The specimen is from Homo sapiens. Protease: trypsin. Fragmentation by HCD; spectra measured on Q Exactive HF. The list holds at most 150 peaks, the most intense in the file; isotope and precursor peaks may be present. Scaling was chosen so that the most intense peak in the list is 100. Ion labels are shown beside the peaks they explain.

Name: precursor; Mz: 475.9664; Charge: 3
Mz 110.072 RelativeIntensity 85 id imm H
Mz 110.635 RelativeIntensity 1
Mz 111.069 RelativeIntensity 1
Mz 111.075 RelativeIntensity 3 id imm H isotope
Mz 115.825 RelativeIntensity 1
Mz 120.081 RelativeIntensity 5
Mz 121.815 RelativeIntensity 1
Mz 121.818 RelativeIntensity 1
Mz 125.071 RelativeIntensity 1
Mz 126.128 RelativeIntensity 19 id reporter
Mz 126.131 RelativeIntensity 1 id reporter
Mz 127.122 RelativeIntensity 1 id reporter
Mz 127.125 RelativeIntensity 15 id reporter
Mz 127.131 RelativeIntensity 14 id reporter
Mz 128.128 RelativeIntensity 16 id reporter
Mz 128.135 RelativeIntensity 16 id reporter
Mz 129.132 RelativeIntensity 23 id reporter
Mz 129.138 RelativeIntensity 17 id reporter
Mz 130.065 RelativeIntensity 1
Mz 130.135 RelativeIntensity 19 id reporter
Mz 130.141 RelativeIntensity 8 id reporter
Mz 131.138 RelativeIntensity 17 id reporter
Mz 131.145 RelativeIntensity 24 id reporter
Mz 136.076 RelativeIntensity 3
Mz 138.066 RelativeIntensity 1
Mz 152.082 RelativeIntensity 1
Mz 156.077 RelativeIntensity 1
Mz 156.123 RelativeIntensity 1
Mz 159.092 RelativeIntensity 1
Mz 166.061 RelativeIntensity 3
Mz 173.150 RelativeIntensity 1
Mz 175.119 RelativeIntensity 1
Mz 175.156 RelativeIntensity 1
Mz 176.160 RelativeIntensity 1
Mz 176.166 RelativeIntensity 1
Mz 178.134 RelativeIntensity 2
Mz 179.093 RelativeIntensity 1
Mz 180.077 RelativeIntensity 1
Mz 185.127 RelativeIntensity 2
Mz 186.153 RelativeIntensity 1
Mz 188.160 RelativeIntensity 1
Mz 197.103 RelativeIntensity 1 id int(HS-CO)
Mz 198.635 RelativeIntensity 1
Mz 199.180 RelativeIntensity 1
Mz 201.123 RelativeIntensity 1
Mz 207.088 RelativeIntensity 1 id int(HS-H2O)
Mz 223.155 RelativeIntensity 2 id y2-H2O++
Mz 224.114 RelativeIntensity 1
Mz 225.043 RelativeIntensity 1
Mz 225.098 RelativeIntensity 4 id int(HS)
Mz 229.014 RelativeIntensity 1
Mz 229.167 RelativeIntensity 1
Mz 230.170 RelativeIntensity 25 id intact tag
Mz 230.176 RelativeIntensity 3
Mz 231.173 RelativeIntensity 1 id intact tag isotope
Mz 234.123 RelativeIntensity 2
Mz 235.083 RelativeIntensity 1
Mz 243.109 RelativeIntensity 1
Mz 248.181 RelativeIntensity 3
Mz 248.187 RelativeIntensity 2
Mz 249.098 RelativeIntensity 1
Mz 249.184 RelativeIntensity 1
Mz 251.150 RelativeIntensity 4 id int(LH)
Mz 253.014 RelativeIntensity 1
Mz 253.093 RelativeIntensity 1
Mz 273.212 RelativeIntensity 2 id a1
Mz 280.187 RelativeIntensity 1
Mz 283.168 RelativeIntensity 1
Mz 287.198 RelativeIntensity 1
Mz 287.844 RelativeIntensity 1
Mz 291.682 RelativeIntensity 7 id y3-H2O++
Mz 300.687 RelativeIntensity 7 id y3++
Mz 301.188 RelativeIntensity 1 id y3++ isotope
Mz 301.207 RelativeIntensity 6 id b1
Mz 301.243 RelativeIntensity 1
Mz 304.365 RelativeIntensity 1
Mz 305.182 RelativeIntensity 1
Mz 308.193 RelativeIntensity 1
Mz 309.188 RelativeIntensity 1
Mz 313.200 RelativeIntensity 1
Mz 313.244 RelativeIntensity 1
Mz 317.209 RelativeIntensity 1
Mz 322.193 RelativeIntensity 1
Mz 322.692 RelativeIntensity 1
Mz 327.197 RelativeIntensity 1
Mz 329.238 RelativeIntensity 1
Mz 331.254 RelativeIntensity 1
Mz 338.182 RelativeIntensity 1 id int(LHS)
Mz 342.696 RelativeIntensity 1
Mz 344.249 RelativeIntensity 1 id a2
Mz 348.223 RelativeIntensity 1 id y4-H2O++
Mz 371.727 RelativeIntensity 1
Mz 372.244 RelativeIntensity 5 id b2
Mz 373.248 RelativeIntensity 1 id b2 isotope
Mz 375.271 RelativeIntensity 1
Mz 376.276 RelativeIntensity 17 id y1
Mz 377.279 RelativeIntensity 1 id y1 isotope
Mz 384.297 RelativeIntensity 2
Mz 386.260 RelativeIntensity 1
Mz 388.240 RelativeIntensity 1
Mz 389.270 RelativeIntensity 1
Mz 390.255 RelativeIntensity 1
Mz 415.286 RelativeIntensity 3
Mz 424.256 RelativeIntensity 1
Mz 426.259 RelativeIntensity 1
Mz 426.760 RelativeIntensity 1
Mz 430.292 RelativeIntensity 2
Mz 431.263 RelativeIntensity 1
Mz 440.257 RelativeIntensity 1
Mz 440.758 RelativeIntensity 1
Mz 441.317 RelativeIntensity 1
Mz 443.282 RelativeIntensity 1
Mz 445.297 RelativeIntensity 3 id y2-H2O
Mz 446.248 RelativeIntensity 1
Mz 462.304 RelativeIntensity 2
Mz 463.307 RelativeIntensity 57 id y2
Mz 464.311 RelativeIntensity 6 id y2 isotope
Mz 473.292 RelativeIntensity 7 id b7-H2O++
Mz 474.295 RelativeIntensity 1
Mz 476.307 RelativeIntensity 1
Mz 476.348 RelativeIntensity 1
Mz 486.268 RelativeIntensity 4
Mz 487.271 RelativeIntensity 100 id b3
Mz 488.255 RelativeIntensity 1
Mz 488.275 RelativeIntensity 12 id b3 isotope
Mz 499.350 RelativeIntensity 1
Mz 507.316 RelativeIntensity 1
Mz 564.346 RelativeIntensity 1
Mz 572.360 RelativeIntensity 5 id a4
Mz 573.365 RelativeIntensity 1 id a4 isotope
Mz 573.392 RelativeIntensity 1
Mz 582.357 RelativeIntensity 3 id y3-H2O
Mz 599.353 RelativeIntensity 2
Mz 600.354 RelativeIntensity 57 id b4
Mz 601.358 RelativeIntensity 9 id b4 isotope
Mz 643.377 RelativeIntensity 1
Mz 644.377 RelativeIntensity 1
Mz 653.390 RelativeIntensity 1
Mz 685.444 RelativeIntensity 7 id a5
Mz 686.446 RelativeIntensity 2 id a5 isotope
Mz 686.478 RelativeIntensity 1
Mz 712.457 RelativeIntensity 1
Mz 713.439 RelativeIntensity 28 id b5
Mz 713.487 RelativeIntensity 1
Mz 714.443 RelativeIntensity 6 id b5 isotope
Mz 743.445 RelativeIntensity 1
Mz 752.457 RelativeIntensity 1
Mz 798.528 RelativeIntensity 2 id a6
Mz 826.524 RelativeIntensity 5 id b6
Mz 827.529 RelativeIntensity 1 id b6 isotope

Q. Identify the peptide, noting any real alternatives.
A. [+229.1629]-AADLLLHSK[+229.1629] 99%

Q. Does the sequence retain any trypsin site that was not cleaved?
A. The peptide contains none.

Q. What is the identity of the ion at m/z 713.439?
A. The peak at m/z 713.439 is the ion b5, which here means the first 5 residues (AADLL), charge 1+.

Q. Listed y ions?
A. y1, y2 and y3.